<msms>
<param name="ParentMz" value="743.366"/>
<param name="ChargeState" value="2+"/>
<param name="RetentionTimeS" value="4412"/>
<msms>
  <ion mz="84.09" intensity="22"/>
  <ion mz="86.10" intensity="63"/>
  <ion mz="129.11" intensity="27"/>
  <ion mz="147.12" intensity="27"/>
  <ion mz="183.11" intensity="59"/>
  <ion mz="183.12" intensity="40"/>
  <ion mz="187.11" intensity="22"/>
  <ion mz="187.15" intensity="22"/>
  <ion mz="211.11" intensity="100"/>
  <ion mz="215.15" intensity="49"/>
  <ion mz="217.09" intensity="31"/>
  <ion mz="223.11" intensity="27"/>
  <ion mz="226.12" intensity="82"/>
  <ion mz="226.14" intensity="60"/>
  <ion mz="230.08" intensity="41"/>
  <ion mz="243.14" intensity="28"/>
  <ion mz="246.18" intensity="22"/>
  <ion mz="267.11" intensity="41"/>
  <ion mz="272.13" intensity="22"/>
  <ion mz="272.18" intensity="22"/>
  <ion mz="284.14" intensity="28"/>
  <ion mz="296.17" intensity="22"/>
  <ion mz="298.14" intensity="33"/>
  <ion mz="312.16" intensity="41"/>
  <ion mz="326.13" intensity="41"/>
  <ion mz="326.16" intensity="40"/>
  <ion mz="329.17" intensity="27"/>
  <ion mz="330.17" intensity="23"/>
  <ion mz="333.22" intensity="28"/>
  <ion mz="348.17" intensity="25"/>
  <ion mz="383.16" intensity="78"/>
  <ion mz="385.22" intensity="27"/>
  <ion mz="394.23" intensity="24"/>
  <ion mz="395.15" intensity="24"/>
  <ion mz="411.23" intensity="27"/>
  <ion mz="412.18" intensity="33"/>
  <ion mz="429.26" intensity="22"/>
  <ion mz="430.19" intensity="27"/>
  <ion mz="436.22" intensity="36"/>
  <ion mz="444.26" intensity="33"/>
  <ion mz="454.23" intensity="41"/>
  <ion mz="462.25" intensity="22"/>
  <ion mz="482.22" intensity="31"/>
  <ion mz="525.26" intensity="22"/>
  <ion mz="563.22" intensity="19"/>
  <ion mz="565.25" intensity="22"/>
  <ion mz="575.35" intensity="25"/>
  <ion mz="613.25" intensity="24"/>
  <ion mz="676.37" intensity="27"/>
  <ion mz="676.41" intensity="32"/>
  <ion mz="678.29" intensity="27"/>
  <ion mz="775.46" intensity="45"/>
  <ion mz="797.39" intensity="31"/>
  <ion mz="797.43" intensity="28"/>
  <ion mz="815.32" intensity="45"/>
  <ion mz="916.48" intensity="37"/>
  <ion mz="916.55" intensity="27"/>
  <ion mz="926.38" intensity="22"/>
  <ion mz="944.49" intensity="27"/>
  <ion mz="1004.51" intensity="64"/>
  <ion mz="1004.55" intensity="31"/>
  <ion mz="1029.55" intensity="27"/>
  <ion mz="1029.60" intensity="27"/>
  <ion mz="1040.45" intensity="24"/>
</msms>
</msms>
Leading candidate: (-17.03)-QVDGVNDVTLESVK
Probability: 99%
Modifications: cyclisation to pyroglutamate on the N-terminus | Elemental formula: C63H104N16O25 | Backbone bonds with an ion: 10 of 13 | Observed mass: 1484.717 Da | Order not shown by the fragments: Q1-V2, N6-D7, V13-K14
Peak annotations:
a2: 183.11
b2: 211.11
y2: 246.18
int VDG: 272.13
a3: 298.14
b3: 326.13
int LES: 330.17
y3: 333.22
b4: 383.16
int NDVT: 430.19
y4-H2O: 444.26
a5: 454.23
y4: 462.25
b5: 482.22
y5: 575.35
y6: 676.37
y7: 775.46
y9: 1004.51

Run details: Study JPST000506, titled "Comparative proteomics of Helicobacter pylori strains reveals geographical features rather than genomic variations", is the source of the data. Experimental condition: organism: Helicobacter pylori. Digestion: trypsin.